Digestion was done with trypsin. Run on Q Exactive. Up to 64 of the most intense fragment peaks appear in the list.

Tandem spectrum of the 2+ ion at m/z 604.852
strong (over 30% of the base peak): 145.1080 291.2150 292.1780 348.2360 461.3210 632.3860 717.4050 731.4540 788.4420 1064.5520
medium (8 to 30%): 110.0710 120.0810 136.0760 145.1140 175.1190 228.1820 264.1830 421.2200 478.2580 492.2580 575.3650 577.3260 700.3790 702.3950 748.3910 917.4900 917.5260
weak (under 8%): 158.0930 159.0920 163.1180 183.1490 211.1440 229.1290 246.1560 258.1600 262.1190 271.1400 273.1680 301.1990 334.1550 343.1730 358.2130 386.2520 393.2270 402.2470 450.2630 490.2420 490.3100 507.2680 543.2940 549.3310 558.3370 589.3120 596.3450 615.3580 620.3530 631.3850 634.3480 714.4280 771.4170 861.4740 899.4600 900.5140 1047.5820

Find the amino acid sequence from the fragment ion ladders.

Converting the precursor at m/z 604.852 (2+) to neutral mass gives 1207.689 Da.

Reading from the C-terminal end, the y series starts at water plus a proton (19.018):
y1 291.2150: +272.1972 = K(+144.10)
y2 348.2360: +57.0210 = G
y3 461.3210: +113.0850 = L/I
y4 575.3650: +114.0440 = N
y5 632.3860: +57.0210 = G
y6 731.4540: +99.0680 = V
y7 917.5260: +186.0720 = W
From the final y ion to the full peptide (MH+): 291.17 = F with the terminal +144.10

b ladder (N-terminus first), start = proton (1.007):
b1 292.1780: +291.1707 = F with the terminal +144.10
b2 478.2580: +186.0800 = W
b3 577.3260: +99.0680 = V
b4 634.3480: +57.0220 = G
b5 748.3910: +114.0430 = N
b6 861.4740: +113.0830 = L/I
From the final b ion to the full peptide (MH+, water subtracted): 329.21 = a gap that could be G + K(+144.10)

So the match is [+144.1021]-FWVGNLGK[+144.1021], and its mass works out to 1207.696 Da. These steps cannot tell L from I.

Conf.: confident, 99%
Peak identities: {"291.2150": "y1", "348.2360": "y2", "461.3210": "y3", "575.3650": "y4", "632.3860": "y5", "731.4540": "y6", "917.5260": "y7", "292.1780": "b1", "478.2580": "b2", "577.3260": "b3", "634.3480": "b4", "748.3910": "b5", "861.4740": "b6", "558.3370": "y4-NH3", "615.3580": "y5-NH3", "714.4280": "y6-NH3", "900.5140": "y7-NH3", "264.1830": "a1", "450.2630": "a2", "549.3310": "a3", "596.3450": "precursor-NH3^2", "271.1400": "internal VGN", "120.0810": "immonium F", "159.0920": "immonium W", "145.1080": "tag ion"}